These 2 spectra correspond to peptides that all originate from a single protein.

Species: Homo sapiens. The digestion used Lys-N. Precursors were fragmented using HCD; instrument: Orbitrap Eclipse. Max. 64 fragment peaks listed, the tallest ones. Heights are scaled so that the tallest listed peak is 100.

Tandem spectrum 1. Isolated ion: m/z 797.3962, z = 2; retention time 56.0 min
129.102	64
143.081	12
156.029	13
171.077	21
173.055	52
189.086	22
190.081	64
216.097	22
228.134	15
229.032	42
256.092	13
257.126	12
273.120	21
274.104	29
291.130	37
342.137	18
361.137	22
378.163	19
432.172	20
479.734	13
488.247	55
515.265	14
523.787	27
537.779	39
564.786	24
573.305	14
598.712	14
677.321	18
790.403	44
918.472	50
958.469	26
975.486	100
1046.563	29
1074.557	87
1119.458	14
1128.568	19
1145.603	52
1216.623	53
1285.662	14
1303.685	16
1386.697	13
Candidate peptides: {"KGEFTNLQGVAASTNG": "high, 99%"}
Peak labels:
143.08 → internal-AA
171.08 → internal-ST-H2O
173.06 → y2-NH3
189.09 → internal-ST
190.08 → y2
216.10 → internal-TN
228.13 → internal-NL
273.12 → y3-H2O
274.10 → y3-NH3
291.13 → y3
361.14 → y4-NH3
378.16 → y4
432.17 → y5-NH3
479.73 → b9-NH3(2+)
488.25 → b9(2+)
537.78 → b10(2+)
564.79 → b11-NH3(2+)
573.31 → b11(2+)
677.32 → b6
790.40 → b7
918.47 → b8
958.47 → b9-NH3
975.49 → b9
1046.56 → a10
1074.56 → b10
1128.57 → b11-NH3
1145.60 → b11
1216.62 → b12
1285.66 → b13-H2O
1303.69 → b13
1386.70 → b14-H2O

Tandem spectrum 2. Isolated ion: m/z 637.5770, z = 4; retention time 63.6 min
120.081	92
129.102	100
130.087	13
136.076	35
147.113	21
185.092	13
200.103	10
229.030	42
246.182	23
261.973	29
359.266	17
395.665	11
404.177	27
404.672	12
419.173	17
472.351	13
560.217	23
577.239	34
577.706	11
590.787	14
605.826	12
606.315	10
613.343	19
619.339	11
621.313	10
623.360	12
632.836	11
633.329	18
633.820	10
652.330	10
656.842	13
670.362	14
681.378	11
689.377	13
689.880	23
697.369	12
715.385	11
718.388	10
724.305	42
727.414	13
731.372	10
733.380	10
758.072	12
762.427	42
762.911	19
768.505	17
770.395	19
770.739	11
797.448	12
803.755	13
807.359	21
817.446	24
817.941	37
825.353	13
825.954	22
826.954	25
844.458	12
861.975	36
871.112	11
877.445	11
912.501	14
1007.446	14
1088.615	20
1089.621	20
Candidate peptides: {"KSC(+57.02)SNFTAQALNHGTETEVLLVK": "high, 99%"}
Peak labels:
120.08 → imm(F)
129.10 → y1-H2O
130.09 → y1-NH3
147.11 → y1
200.10 → internal-AQ
246.18 → y2
359.27 → y3
404.18 → b7-H2O(2+)
404.67 → b7-NH3(2+)
472.35 → y4
560.22 → b5-NH3
577.24 → b5
613.34 → y11(2+)
633.33 → p-NH3(4+)
670.36 → y12(2+)
718.39 → y13-NH3(2+)
724.31 → b6
762.43 → y14(2+)
807.36 → b7-H2O
817.45 → y15-H2O(2+)
817.94 → y15-NH3(2+)
825.35 → b7
861.98 → y16(2+)
912.50 → y17(2+)
1088.62 → y10
1089.62 → y10 13C

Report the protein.
Tripartite motif-containing protein 2 (TRIM2, Q9C040).

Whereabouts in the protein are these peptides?
KSCSNFTAQALNHGTETEVLLVK (252-274), KGEFTNLQGVAASTNG (483-498).

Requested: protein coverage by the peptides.
39 of 744 amino acid residues (5%).